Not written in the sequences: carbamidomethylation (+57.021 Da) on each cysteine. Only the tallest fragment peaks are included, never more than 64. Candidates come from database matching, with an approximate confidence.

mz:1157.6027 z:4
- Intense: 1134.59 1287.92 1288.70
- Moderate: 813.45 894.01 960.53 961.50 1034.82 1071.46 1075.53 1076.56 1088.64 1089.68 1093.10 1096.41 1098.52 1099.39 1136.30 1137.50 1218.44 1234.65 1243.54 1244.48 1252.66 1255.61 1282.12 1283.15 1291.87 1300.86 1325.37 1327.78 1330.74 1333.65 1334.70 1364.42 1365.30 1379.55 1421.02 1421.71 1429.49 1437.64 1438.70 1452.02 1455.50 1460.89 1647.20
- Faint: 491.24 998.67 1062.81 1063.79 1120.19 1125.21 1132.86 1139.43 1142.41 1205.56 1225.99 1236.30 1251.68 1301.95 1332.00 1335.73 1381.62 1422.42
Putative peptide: VFDEFKPLVEEPQ(+0.98)NLIKQNCELFEQLGEYKFQNALLVR with an M+1 precursor (45%); or VFDEFKPLVEEPQNLIKQNCELFEQ(+0.98)LGEYKFQNALLVR with an M+1 precursor (30%); or other (25%)
Neutral mass: 4626.382 Da (M+1 peak)
Peak identities, taking the likeliest candidate: 813.45 y7 | 960.53 y8 +F | 1088.64 y9 +K | 1251.68 y10 +Y | 1437.64 y12 +GE | 1236.30 y20 2+ | 1364.42 y22 2+ +KQ | 1098.52 y27 3+ | 1287.92 y32 3+ | 1330.74 y33 3+ +K | 1379.55 y34 3+ +F | 491.24 b4 | 1075.53 b9 | 1333.65 b11 +EE | 894.01 b15 2+ | 1234.65 y10-NH3 | 1076.56 b9 M+1 | 1089.68 y9 M+1 | 1438.70 y12 M+1

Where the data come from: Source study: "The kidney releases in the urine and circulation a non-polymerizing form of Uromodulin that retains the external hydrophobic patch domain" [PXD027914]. Origin (species): Homo sapiens. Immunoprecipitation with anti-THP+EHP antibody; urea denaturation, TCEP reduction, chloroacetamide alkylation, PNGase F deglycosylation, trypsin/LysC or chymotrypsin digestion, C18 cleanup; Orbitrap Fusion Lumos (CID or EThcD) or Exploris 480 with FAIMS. Sample conditions: method: Orbitrap Fusion Lumos, trypsin digest, CID. The digesting enzyme was trypsin. Peptides were fragmented with CID. Low-resolution MS/MS; allow 0.5 m/z on fragment masses.